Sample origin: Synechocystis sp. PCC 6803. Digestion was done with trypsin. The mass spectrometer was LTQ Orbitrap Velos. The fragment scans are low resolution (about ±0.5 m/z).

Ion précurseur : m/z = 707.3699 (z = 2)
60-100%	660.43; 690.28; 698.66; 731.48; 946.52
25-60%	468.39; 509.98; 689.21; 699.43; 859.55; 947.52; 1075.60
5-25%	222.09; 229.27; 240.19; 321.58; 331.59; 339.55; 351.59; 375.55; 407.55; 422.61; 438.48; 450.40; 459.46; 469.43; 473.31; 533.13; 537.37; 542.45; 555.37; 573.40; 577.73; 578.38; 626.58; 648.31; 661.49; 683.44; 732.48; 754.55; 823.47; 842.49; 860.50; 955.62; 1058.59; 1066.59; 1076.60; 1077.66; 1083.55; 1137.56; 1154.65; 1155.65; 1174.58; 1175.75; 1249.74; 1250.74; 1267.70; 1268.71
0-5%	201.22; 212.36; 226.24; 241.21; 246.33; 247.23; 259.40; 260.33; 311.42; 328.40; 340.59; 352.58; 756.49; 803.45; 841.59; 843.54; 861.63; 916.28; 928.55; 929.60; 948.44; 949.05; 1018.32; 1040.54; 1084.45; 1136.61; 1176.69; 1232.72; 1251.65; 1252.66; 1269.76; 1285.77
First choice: (-17.03)-QKVESQASNQALK [0.99]
Chemical formula: C59H100N18O22
Calculated monoisotopic mass: 1412.7260 Da
Precursor error: -0.5 ppm
Explained intensity: 67%
Bonds covered: 11 of 12
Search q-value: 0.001
Source protein: Sll1757 protein (sll1757, P73652)
Protein positions: 239-251
Organism: Synechocystis sp.
Observed mass: 1412.725 Da
Order taken from the database: Q1-K2
Marked peaks:
- 698.66: precursor-H2O++
- 946.52: y9
- 731.48: y7
- 660.43: y6
- 947.52: y9 iso1
- 1075.60: y10
- 859.55: y8
- 468.39: b4
- 573.40: y5
- 732.48: y7 iso1
- 1076.60: y10 iso1
- 1174.58: y11
- 683.44: b6
- 661.49: y6 iso1
- 555.37: b5
- 860.50: y8 iso1
- 1267.70: b12
- 542.45: b10++
- 537.37: b5-H2O
- 1175.75: y11 iso1
- 450.40: b4-H2O
- 754.55: b7
- 1154.65: b11
- 222.09: b2-H2O
- 1250.74: b12-NH3
- 1083.55: b10
- 842.49: y8-NH3
- 240.19: b2
- 1155.65: b11 iso1
- 955.62: b9
- 469.43: b4 iso1
- 1249.74: b12-H2O
- 459.46: y4
- 1137.56: b11-NH3
- 1066.59: b10-NH3
- 1058.59: y10-NH3
- 823.47: b8-H2O
- 843.54: y8-NH3 iso1
- 929.60: y9-NH3
- 260.33: y2
- 1251.65: b12-NH3 iso1
- 1136.61: b11-H2O
- 1285.77: y12-NH3
- 1084.45: b10 iso1
- 928.55: y9-H2O
- 311.42: a3